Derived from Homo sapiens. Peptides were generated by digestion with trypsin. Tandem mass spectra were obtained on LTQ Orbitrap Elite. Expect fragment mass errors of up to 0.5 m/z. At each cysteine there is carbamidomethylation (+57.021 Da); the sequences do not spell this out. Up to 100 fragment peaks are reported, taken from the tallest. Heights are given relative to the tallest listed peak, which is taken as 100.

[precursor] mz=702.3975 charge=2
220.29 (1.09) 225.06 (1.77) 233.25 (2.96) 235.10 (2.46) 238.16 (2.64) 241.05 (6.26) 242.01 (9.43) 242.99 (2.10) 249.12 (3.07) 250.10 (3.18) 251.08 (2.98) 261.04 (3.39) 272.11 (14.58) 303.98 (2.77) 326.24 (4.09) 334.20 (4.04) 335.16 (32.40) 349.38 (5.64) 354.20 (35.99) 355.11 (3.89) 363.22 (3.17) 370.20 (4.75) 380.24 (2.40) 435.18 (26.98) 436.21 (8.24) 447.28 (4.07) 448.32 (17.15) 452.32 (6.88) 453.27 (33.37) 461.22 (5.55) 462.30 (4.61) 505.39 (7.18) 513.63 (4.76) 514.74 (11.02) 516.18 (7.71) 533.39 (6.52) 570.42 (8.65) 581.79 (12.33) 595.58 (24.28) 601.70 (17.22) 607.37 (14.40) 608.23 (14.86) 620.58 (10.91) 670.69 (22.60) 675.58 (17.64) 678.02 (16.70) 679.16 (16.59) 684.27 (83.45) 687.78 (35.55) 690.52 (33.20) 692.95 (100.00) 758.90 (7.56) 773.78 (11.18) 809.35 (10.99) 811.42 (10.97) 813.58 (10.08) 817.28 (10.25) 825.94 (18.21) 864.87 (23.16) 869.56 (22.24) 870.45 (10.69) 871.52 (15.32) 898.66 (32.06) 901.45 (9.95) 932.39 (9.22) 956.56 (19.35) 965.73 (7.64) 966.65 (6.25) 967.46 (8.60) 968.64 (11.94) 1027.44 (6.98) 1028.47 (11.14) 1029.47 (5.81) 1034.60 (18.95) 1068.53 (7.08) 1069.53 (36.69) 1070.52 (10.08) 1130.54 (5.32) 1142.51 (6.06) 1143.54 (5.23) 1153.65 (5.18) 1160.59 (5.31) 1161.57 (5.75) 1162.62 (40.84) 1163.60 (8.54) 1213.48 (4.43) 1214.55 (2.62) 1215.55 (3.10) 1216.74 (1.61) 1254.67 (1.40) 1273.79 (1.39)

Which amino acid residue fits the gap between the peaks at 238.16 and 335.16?
Between the peaks lies a gap of 97.00, matching proline (P), for which the residue mass is 97.05.

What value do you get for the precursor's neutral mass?
In daltons, 1402.780, from (m/z − 1.00728) × 2.

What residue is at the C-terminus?
It is lysine (K).

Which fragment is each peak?
225.06 -> b(2)-NH3; 238.16 -> y(2); 242.01 -> b(2); 335.16 -> y(3); 370.20 -> b(3); 448.32 -> y(4); 505.39 -> a(4); 516.18 -> b(4)-NH3; 533.39 -> b(4); 581.79 -> y(9)^2+; 692.95 -> precursor-H2O^2+; 809.35 -> b(6); 871.52 -> y(7); 956.56 -> b(7); 1034.60 -> y(8); 1069.53 -> b(8); 1070.52 -> b(8) 13C; 1162.62 -> y(9); 1163.60 -> y(9) 13C

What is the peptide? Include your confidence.
1. LQQYYIFIPSK(+4), firm, 99%

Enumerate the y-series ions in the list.
y2, y3, y4, y7, y8 and y9.